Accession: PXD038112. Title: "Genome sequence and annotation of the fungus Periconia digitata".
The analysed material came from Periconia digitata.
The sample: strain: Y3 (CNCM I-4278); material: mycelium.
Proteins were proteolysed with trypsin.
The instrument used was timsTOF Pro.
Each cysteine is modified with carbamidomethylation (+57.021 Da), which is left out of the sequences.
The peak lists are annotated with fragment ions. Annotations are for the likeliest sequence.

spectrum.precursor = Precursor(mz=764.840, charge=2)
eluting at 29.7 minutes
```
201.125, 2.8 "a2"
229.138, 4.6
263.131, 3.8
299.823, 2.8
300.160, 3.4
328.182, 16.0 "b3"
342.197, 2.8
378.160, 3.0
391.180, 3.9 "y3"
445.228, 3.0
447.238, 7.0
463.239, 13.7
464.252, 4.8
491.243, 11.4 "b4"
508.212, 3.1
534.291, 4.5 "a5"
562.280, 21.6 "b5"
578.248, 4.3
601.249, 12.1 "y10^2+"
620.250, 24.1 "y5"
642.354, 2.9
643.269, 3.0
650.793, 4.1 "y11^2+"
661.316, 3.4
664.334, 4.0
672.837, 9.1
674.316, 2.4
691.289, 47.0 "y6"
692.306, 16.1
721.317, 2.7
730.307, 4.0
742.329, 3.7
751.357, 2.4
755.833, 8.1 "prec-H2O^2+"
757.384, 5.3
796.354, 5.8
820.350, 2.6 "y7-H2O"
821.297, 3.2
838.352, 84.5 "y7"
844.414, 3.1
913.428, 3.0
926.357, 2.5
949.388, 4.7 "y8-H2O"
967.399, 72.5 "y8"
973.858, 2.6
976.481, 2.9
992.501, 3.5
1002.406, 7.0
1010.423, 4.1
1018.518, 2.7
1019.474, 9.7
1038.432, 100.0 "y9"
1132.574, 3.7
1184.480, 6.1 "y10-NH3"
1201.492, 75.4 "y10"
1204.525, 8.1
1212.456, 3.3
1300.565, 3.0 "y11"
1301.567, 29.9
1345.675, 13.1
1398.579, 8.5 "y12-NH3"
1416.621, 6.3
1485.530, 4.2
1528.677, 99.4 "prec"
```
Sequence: LDVYAEFANDDEK 99%
Monoisotopic mass: 1527.6729 Da | Bonds covered: 8 of 12 | From protein: Heat shock protein Hsp88 (PDIGIT_LOCUS334, A0A9W4U1M1) | Species: Periconia digitata | Specificity: one end was not made by the enzyme | Stretches of unproven order: L1-D2, N9-D10, D11-K13